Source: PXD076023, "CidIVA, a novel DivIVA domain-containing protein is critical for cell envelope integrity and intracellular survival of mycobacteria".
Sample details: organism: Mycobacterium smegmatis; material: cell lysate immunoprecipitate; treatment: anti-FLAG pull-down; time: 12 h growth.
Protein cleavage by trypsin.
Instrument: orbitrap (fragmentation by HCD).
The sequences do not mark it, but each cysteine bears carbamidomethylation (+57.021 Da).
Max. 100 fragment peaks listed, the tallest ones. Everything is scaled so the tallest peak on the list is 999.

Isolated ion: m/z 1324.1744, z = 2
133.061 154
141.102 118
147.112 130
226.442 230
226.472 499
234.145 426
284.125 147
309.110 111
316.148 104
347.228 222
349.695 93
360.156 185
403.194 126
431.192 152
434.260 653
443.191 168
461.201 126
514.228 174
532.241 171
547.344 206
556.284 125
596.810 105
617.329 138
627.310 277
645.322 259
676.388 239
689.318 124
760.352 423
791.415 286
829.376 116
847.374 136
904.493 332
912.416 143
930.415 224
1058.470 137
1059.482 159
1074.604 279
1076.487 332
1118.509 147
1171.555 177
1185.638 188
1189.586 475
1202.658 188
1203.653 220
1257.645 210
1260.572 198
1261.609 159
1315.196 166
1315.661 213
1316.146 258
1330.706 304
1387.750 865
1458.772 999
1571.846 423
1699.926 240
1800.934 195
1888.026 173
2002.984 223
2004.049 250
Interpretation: APDFTIDSTQIAGGAQGLLDEISISK
Conf.: very strong
Modifications: none | Bond coverage: 21 of 25 | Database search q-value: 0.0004 | Order taken from the database: A1-D3, G14-A15, G17-L18
Matched peaks:
mz,ion
141.102,a2
147.112,y1
234.145,y2
284.125,b3
316.148,int. IDS
347.228,y3
360.156,int. PDF
403.194,a4
431.192,b4
434.260,y4
461.201,int. PDFT
514.228,b5-H2O
532.241,b5
547.344,y5
617.329,a6
627.310,b6-H2O
645.322,b6
676.388,y6
689.318,int. PDFTID
760.352,b7
791.415,y7
829.376,b8-H2O
847.374,b8
904.493,y8
930.415,b9-H2O
1058.470,b10-H2O
1059.482,b10-H2O iso1
1074.604,y10
1076.487,b10
1171.555,b11-H2O
1185.638,y11-NH3
1189.586,b11
1202.658,y11
1203.653,y11 iso1
1315.661,prec-NH3(2+)
1330.706,y13
1387.750,y14
1458.772,y15
1571.846,y16
1699.926,y17
1888.026,y19